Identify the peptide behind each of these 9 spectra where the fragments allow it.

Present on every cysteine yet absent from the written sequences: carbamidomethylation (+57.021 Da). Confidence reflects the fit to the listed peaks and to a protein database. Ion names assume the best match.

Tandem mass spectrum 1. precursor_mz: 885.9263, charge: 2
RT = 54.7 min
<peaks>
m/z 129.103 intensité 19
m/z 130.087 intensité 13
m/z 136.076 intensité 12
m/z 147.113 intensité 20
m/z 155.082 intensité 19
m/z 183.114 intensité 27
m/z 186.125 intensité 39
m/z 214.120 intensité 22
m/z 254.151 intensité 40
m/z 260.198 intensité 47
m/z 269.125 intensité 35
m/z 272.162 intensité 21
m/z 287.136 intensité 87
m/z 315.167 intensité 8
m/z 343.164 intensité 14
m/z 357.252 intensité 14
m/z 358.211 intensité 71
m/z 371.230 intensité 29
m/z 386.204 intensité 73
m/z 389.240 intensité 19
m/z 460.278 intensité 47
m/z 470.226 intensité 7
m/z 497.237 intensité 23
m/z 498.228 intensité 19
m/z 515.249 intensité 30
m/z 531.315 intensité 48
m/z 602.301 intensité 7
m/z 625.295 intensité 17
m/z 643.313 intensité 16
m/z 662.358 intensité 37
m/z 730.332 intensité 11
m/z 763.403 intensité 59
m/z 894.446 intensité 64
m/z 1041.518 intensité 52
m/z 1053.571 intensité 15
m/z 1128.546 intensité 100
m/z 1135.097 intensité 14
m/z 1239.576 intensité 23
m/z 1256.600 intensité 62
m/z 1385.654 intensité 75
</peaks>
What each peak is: [(147.11, "y1+ +K"), (260.20, "y2+ +I"), (389.24, "y3+ +E"), (460.28, "y4+ +A"), (531.32, "y5+ +A"), (662.36, "y6+ +M"), (763.40, "y7+ +T"), (894.45, "y8+ +M"), (1041.52, "y9+ +F"), (1128.55, "y10+ +S"), (1256.60, "y11+ +Q"), (1385.65, "y12+ +E"), (287.14, "b3+ +ATN"), (386.20, "b4+ +V"), (515.25, "b5+ +E"), (643.31, "b6+ +Q"), (730.33, "b7+ +S"), (129.10, "y1-H2O+"), (130.09, "y1-NH3+"), (371.23, "y3-H2O+"), (1239.58, "y11-NH3+"), (155.08, "b2-H2O+"), (269.13, "b3-H2O+"), (497.24, "b5-H2O+"), (498.23, "b5-NH3+"), (625.30, "b6-H2O+"), (358.21, "a4+"), (186.13, "int(NV-CO)"), (214.12, "int(NV)"), (315.17, "int(TNV)"), (343.16, "int(NVE)")]
Rank 1: ATNVEQSFMTMAAEIK
Est. probability: 99%

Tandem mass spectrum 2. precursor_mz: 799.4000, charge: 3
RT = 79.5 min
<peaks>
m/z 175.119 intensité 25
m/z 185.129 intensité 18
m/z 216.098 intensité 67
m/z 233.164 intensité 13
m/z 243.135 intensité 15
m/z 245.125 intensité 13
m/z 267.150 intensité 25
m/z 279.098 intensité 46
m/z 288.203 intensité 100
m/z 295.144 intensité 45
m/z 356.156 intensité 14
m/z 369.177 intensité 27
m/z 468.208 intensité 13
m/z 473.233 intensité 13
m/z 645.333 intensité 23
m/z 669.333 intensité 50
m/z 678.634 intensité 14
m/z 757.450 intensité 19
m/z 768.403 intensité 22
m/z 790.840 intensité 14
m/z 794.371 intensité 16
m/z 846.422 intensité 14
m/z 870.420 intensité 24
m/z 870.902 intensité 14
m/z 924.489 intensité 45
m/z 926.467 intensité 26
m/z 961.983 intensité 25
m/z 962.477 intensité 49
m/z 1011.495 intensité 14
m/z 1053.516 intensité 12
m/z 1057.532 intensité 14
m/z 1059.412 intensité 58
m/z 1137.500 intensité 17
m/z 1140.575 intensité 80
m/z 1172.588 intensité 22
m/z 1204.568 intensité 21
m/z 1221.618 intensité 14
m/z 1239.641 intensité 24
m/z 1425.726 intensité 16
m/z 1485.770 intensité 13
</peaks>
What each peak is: [(175.12, "y1+ +R"), (288.20, "y2+ +L"), (669.33, "y5+ +HED"), (768.40, "y6+ +V"), (924.49, "y8+ +GV"), (1053.52, "y9+ +E"), (1140.58, "y10+ +S"), (1239.64, "y11+ +V"), (926.47, "y17++"), (961.98, "y18++ +A"), (473.23, "b5+"), (1221.62, "y11-H2O+"), (356.16, "b4-H2O+"), (185.13, "int(AL)"), (216.10, "int(SQ)"), (243.14, "int(LE)"), (962.48, "y18++ iso1")]
Rank 1: ASSQVALENANAVSEGVVHEDLR via the M+1 peak
Est. probability: 80%

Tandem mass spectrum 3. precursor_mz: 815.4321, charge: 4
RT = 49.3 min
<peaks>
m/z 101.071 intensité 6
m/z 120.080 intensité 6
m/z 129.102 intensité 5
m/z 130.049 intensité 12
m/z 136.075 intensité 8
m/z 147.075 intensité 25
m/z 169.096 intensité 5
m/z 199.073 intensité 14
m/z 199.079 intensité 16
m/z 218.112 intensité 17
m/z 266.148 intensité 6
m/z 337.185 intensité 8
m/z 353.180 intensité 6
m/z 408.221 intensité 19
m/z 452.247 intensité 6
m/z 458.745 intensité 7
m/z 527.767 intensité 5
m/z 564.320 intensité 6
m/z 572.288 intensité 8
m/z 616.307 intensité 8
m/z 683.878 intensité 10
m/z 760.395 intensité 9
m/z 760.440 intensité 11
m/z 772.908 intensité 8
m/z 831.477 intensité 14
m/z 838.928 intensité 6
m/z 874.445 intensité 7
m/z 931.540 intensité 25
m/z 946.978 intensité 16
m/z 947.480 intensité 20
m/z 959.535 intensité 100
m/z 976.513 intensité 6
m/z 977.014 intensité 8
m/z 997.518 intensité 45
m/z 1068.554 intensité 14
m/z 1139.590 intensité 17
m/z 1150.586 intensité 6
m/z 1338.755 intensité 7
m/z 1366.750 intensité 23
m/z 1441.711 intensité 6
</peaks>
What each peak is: [(147.08, "y1+ +Q"), (218.11, "y2+ +A"), (616.31, "y6+"), (997.52, "y9+ +PRQ"), (1068.55, "y10+ +A"), (1139.59, "y11+ +A"), (1441.71, "y15+"), (946.98, "y20++"), (1150.59, "y25++"), (564.32, "b6+"), (760.44, "b8+ +PV"), (831.48, "b9+ +A"), (959.54, "b10+ +Q"), (1366.75, "b15+"), (683.88, "b15++"), (130.05, "y1-NH3+"), (931.54, "a10+"), (1338.76, "a15+"), (169.10, "int(AP)"), (266.15, "int(PAP)"), (337.19, "int(PPAA)"), (353.18, "int(APPS)"), (408.22, "int(PPAAA)"), (452.25, "int(PPSAV)"), (101.07, "immonium Q"), (947.48, "y20++ iso1")]
Rank 1: AAPRPAPVAQPPAAAPPSAVGSSAAAPRQPGLMAQ
Est. probability: 90%

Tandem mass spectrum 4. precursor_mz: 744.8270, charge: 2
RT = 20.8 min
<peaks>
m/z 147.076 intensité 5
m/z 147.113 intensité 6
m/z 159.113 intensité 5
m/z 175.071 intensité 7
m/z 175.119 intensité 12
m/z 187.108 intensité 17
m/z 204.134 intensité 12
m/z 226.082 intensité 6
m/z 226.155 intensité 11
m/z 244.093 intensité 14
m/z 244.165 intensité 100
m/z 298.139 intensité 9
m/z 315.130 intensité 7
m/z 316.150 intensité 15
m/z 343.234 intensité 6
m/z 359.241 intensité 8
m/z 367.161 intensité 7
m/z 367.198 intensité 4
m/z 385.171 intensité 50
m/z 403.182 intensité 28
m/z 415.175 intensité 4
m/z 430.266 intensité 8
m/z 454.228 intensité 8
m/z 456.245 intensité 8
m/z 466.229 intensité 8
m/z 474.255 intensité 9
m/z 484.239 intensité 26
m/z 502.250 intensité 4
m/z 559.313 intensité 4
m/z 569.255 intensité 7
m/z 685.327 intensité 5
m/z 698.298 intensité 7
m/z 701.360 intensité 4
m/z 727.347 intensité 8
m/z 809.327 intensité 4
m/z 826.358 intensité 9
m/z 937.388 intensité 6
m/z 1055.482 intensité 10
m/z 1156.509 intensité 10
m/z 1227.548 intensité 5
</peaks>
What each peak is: [(147.11, "y1+ +K"), (204.13, "y2+ +G"), (367.20, "y3+ +Y"), (454.23, "y4+ +S"), (569.26, "y5+ +N[+0.9840]"), (698.30, "y6+ +E"), (826.36, "y7+ +Q"), (1156.51, "y10+ +TTQ"), (1227.55, "y11+ +A"), (175.07, "b2+ +SS"), (187.11, "y2-NH3+"), (809.33, "y7-NH3+"), (937.39, "y8-NH3+"), (244.09, "b3-H2O+"), (315.13, "b4-H2O+"), (147.08, "a2+")]
Rank 1: SSSATTQQEN[+0.9840]SYGK
Est. probability: 99%

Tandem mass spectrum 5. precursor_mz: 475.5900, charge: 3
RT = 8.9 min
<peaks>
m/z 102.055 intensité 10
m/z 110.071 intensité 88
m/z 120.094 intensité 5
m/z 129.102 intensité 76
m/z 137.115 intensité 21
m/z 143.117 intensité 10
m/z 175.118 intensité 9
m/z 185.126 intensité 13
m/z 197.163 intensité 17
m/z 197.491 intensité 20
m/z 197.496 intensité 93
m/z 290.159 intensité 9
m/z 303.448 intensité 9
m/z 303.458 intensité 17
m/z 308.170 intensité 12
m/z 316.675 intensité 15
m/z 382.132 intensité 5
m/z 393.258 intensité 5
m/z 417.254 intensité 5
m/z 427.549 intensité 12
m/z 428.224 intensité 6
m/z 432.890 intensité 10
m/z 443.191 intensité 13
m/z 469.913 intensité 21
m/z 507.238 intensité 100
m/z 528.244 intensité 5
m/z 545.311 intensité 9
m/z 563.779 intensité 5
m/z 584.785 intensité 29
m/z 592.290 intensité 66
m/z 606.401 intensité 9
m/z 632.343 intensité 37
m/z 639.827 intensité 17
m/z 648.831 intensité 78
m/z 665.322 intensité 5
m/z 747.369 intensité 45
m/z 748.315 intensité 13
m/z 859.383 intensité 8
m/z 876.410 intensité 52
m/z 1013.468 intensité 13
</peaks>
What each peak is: [(417.25, "y3+ +NRK"), (545.31, "y4+ +Q"), (632.34, "y5+ +S"), (316.68, "y5++"), (747.37, "y6+ +D"), (876.41, "y7+ +E"), (1013.47, "y8+ +H"), (507.24, "y8++"), (563.78, "y9++ +I"), (592.29, "y10++ +G"), (648.83, "y11++ +L"), (432.89, "y11+++"), (639.83, "b11++"), (129.10, "y1-H2O+"), (859.38, "y7-NH3+"), (469.91, "precursor-NH3+++"), (308.17, "int(GIH)"), (382.13, "int(HED)"), (102.06, "immonium E"), (110.07, "immonium H")]
Rank 1: KLGIHEDSQNRK
Est. probability: 99%

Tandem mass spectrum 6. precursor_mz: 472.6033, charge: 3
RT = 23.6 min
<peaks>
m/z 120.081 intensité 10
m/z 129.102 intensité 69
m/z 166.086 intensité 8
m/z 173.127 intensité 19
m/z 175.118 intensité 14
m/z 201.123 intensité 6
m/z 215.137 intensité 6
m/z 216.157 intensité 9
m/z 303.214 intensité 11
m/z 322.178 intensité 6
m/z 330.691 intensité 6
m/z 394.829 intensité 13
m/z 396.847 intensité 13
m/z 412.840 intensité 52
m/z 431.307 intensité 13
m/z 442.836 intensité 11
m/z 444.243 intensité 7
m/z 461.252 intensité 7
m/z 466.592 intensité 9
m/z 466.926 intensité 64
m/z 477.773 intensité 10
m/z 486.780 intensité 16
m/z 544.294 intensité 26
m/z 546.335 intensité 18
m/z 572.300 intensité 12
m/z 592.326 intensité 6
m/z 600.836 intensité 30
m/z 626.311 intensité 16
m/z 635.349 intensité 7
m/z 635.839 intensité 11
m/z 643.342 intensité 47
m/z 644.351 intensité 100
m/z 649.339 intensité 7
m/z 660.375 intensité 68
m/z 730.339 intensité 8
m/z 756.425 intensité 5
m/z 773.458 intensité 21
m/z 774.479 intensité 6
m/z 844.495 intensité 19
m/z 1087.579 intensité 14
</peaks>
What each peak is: [(175.12, "y1+ +R"), (303.21, "y2+ +K"), (431.31, "y3+ +K"), (216.16, "y3++"), (546.34, "y4+ +D"), (660.38, "y5+ +N"), (330.69, "y5++"), (773.46, "y6+ +I"), (844.50, "y7+ +A"), (486.78, "y8++ +Q"), (1087.58, "y9+ +D"), (544.29, "y9++"), (600.84, "y10++ +L"), (644.35, "y11++ +S"), (444.24, "b4+"), (572.30, "b5+ +Q"), (643.34, "b6+ +A"), (756.43, "b7+ +I"), (477.77, "y8-H2O++"), (592.33, "y10-NH3++"), (635.35, "y11-H2O++"), (635.84, "y11-NH3++"), (626.31, "b6-NH3+"), (466.93, "precursor-NH3+++"), (173.13, "int(SL-CO)"), (201.12, "int(SL)")]
Rank 1: KSLDQAINDKKR
Est. probability: 99%

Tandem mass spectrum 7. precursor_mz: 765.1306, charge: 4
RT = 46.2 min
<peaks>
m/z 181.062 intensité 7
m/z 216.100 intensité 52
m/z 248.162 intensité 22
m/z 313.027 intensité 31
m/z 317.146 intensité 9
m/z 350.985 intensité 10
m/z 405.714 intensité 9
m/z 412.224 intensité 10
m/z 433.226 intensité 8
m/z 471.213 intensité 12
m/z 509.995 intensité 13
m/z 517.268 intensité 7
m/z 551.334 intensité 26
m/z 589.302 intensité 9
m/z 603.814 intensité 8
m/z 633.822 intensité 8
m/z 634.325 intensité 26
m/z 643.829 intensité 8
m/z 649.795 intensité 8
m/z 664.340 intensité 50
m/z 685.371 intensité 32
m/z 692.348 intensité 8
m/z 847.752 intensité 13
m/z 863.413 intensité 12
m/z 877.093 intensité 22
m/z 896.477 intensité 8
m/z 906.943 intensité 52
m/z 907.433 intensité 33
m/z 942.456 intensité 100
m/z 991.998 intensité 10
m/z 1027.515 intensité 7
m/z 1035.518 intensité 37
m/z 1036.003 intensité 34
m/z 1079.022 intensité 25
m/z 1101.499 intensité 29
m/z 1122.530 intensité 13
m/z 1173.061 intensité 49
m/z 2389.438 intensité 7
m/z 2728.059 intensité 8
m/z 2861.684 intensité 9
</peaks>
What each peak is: [(906.94, "y14++"), (942.46, "y15++ +A"), (992.00, "y16++ +V"), (1035.52, "y17++ +S"), (1079.02, "y18++ +S"), (1122.53, "y19++ +S"), (1173.06, "y20++ +T"), (847.75, "y22+++ +PV"), (216.10, "b2+ +SQ"), (317.15, "b3+ +T"), (517.27, "b5+ +LS"), (412.22, "b4-H2O+")]
Rank 1: SQTLSPVTSSSVASQ[+0.9840]SCLRKRMPWYLS
Est. probability: 90%

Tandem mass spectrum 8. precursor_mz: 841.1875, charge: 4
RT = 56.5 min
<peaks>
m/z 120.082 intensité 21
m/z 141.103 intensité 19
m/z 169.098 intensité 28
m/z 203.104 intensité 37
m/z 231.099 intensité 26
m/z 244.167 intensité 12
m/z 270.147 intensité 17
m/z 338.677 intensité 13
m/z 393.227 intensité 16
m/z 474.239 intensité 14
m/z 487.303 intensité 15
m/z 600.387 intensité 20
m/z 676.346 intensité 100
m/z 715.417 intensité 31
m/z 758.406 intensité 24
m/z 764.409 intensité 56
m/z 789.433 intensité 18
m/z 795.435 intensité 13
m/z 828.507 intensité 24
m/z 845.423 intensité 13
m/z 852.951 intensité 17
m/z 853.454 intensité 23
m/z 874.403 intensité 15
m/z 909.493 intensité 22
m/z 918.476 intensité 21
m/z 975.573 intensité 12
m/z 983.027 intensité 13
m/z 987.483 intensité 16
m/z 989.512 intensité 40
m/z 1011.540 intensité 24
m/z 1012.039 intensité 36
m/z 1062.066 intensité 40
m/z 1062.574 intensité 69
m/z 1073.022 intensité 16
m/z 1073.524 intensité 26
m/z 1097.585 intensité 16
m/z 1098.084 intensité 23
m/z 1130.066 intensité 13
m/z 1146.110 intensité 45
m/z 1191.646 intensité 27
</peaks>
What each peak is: [(244.17, "y2+ +PK"), (487.30, "y4+ +SR"), (600.39, "y5+ +I"), (715.42, "y6+ +D"), (828.51, "y7+ +L"), (975.57, "y8+ +F"), (1191.65, "y10+ +ES"), (795.44, "y14++"), (852.95, "y15++ +D"), (909.49, "y16++ +I"), (983.03, "y17++ +F"), (1011.54, "y18++ +G"), (1062.07, "y19++ +T"), (1097.59, "y20++ +A"), (1146.11, "y21++ +P"), (764.41, "y21+++"), (845.42, "b22+++"), (758.41, "y13-NH3++"), (141.10, "int(PA-CO)"), (169.10, "int(PA)"), (203.10, "int(TE-CO)"), (231.10, "int(TE)"), (270.15, "int(PAT)"), (474.24, "int(PATGF)"), (120.08, "immonium F"), (853.45, "y15++ iso1"), (1012.04, "y18++ iso1"), (1062.57, "y19++ iso1"), (1098.08, "y20++ iso1")]
Rank 1: [+42.0106]-FHTERKTEPATGFIDGDLIESFLDISRPK
Est. probability: 99%

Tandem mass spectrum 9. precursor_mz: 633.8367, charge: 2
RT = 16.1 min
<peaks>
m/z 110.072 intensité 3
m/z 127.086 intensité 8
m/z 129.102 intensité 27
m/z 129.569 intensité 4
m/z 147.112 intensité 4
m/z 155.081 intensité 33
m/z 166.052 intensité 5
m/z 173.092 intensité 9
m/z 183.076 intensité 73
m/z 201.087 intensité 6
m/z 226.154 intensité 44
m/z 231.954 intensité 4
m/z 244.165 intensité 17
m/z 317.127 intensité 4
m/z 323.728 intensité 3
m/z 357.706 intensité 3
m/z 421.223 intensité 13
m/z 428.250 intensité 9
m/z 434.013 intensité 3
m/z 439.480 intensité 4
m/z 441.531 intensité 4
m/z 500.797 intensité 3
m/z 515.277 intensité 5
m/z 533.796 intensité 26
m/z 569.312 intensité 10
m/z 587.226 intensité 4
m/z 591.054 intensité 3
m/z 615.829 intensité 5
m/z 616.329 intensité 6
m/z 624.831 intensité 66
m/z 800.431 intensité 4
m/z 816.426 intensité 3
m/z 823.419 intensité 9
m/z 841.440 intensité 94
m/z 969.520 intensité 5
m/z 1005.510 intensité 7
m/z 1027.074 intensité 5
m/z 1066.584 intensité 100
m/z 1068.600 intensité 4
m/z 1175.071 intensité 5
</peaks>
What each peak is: [(147.11, "y1+ +K"), (244.17, "y2+ +P"), (428.25, "y4+ +PS"), (515.28, "y5+ +S"), (616.33, "y6+ +T"), (841.44, "y8+ +PQ"), (421.22, "y8++"), (1066.58, "y10+ +PK"), (533.80, "y10++"), (569.31, "y11++ +A"), (201.09, "b2+ +[+42.0106]-SA"), (129.10, "y1-H2O+"), (226.15, "y2-H2O+"), (183.08, "b2-H2O+"), (173.09, "a2+"), (624.83, "precursor-H2O++")]
Rank 1: [+42.0106]-SAPKPQTSPSPK
Est. probability: 99%

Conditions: The sample was prepared from Homo sapiens. Ion dissociation was performed by HCD.